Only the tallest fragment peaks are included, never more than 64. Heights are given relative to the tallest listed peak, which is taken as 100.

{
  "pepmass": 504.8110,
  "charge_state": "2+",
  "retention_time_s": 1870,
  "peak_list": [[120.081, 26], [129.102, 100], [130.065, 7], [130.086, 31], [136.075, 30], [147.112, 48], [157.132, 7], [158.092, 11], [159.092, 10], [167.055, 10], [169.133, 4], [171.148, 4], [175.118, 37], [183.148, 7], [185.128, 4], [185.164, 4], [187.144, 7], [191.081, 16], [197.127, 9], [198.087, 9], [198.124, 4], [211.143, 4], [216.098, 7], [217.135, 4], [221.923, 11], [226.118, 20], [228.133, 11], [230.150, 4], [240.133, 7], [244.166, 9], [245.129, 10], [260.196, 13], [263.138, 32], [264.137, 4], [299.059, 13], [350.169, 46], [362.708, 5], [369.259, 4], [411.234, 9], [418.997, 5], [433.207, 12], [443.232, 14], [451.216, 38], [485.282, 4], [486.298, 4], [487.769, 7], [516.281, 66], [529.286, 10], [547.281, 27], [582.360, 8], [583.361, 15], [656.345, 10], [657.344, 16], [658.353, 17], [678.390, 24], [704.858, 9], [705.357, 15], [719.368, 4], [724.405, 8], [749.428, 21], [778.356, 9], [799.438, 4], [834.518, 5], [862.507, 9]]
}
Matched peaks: y1 +K = 147.11; y2 +I = 260.20; b3 +VLR = 369.26; b6 +PPD = 678.39; b7 +A = 749.43; b8 +I = 862.51; y1-H2O = 129.10; y1-NH3 = 130.09; a2 = 185.16; a8 = 834.52
Assignment: VLRPPDAIK
Confidence: 98%
Chemical formula: C46H81N13O12
Precursor error: -5.3 ppm
Share of listed intensity explained: 27%
Taxon: Mus musculus
Precursor neutral mass: 1007.607 Da
Order not fixed by the main ion series: V1-R3, P4-D6

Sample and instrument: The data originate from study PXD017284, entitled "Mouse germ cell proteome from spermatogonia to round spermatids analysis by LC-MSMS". The specimen is from Mus musculus. The sample: material: male germ cells; fraction: fraction 4. The proteins had been digested by trypsin. Recorded with HCD fragmentation (instrument: Q Exactive HF).